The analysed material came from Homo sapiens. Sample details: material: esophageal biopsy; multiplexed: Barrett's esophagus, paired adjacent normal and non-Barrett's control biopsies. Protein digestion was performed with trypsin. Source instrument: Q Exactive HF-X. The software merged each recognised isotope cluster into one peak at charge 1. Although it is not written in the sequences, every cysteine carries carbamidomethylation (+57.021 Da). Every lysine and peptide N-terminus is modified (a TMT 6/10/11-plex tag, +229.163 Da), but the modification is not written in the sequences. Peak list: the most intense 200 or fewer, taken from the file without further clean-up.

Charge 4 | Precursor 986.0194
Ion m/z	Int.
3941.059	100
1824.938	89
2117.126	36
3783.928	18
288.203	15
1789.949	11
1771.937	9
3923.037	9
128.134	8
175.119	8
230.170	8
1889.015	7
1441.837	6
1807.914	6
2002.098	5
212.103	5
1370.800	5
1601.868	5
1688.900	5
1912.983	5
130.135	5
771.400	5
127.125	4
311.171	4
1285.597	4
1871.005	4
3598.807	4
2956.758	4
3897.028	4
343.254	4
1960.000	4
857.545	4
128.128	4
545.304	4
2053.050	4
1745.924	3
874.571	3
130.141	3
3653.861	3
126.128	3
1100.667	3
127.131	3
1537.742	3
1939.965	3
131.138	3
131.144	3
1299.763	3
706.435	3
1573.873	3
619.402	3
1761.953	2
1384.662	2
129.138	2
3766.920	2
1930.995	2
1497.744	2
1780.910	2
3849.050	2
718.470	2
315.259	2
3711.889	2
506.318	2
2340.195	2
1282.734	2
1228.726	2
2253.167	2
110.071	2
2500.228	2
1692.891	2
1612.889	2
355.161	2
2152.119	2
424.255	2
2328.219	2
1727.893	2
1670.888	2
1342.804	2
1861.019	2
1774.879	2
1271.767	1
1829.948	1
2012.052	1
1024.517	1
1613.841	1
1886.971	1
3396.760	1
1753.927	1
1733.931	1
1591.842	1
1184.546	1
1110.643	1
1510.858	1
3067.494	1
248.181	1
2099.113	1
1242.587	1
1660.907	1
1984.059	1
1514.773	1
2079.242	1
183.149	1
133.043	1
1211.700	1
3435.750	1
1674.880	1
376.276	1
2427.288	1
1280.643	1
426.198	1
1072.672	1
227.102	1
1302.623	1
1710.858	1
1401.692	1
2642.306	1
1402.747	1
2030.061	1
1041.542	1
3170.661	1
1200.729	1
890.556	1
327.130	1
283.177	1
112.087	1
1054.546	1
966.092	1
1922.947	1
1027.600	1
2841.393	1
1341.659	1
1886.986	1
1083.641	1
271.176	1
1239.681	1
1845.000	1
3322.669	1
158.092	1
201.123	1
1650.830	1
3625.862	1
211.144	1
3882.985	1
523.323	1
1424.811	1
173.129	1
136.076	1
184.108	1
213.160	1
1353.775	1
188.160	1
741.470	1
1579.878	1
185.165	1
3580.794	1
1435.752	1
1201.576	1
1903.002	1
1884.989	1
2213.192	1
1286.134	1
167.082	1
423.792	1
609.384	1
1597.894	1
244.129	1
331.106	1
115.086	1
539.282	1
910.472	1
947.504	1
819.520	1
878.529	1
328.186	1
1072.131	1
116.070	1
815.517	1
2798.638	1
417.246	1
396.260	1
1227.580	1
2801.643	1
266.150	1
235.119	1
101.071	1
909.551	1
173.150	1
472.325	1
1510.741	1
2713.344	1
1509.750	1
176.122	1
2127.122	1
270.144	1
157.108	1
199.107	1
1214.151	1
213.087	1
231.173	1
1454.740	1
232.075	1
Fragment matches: Q immonium (101.071) | R-17 immonium (112.087) | reporter ion (126.128) | reporter ion (127.125) | reporter ion (127.131) | reporter ion (128.128) | reporter ion (128.134) | reporter ion (129.138) | reporter ion (130.135) | reporter ion (130.141) | reporter ion (131.138) | reporter ion (131.144) | C(cam) immonium (133.043) | Y immonium (136.076) | y_1-18 (157.108) | y_1-17 (158.092) | int TV-28 (173.129) | y_1 (175.119) | y_1 M+1 (176.122) | int PN-28 (184.108) | int LV-28 (185.165) | int PE-28 (199.107) | int TV (201.123) | int PN (212.103) | int DP (213.087) | int LV (213.160) | int PE (227.102) | intact tag (230.170) | intact tag M+1 (231.173) | int AC (232.075) | y_2-17 (271.176) | y_2 (288.203) | int PNV (311.171) | a_1 (315.259) | int DPN (327.130) | int VLD (328.186) | b_1 (343.254) | int PEQ (355.161) | y_3 (417.246) | int PNVL (424.255) | int PEQA (426.198) | b_2 (506.318) | int PNVLV (523.323) | y_4 (545.304) | b_3 (619.402) | b_4 (718.470) | y_6 (771.400) | b_5-17 (857.545) | b_5 (874.571) | y_7-17 (910.472) | y_8-17 (1024.517) | y_8 (1041.542) | a_7 (1072.672) | b_7-17 (1083.641) | b_7 (1100.667) | y_9-17 (1184.546) | a_8 (1200.729) | y_9 (1201.576) | b_8-17 (1211.700) | b_20(2+) (1214.151) | b_8 (1228.726) | a_9 (1271.767) | b_9-17 (1282.734) | y_10-17 (1285.597) | y_22(2+) (1286.134) | b_9 (1299.763) | y_10 (1302.623) | a_10 (1342.804) | b_10-17 (1353.775) | b_10 (1370.800) | y_11-17 (1384.662) | y_11 (1401.692) | b_11-17 (1424.811) | b_11 (1441.837) | y_12-17 (1497.744) | y_12 (1514.773) | a_12 (1573.873) | b_12 (1601.868) | y_13 (1613.841) | a_13 (1660.907) | b_13-18 (1670.888) | b_13 (1688.900) | y_14-17 (1710.858) | y_14 (1727.893) | a_14 (1761.953) | b_14-18 (1771.937) | b_14 (1789.949) | y_15-17 (1807.914) | y_15 (1824.938) | a_15 (1861.019) | b_15-18 (1871.005) | b_15 (1889.015) | y_16-17 (1922.947) | y_16 (1939.965) | b_16 (2002.098) | y_17 (2053.050) | b_17-18 (2099.113) | b_17 (2117.126) | y_18 (2152.119) | y_19 (2253.167) | b_19 (2328.219) | y_20 (2340.195) | b_20 (2427.288) | y_21 (2500.228) | y_23 (2642.306) | y_24 (2713.344) | y_25 (2841.393) | y_27 (3067.494) | b_26 (3170.661) | y_29 (3322.669) | b_28 (3396.760) | y_30 (3435.750) | y_31-18 (3580.794) | y_31 (3598.807) | a_30 (3625.862) | b_30 (3653.861) | b_31 (3766.920) | precursor (3941.059)
Top candidate: LYLVRPEQAAACSTVLDPNVLVTCNRPEQEIR
Confidence: confident
Modifications: only the fixed ones
Precursor mass error: -0.4 ppm
Bond coverage: 28 of 31
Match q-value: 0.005
From protein: Ephrin-B1 (EFNB1, P98172)
Species: Homo sapiens
Precursor neutral mass: 3940.048 Da
Order taken from the database: P6-E7, N25-R26, P27-E28